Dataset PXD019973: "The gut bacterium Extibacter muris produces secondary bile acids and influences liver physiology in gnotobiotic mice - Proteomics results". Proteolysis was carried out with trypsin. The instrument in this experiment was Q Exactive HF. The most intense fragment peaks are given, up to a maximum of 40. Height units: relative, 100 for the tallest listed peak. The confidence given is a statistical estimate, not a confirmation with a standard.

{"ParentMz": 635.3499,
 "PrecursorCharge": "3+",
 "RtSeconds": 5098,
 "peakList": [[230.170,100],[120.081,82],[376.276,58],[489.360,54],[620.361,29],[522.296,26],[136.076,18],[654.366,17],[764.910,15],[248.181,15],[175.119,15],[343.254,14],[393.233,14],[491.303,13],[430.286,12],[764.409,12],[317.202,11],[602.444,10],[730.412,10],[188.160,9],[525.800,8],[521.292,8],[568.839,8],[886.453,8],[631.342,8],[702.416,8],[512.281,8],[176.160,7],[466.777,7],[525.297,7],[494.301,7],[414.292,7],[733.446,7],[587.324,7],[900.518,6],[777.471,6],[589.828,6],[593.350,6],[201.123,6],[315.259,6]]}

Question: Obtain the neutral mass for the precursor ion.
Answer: 1903.028 Da [(m/z − 1.00728) × 3].

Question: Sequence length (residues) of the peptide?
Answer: The peptide has 11 residues.

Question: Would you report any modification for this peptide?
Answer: Yes. To report: a TMT 6/10/11-plex tag on K2 and a TMT 6/10/11-plex tag on K11.

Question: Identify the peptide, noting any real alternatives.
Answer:
#1 FK[TMT6plex]DIFQEIYDK[TMT6plex] (90%)

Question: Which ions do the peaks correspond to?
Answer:
mz,ion
120.081,F immonium
136.076,Y immonium
230.170,cleaved tag
376.276,y(1)
491.303,y(2)
620.361,b(3)
654.366,y(3)
733.446,b(4)

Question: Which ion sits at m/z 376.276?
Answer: You are looking at y(1) at m/z 376.276, which corresponds to the last residue (K), charge 1+.

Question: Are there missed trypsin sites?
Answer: The enzyme failed to cut after K2, giving a count of 1.

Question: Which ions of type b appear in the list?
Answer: b3 and b4.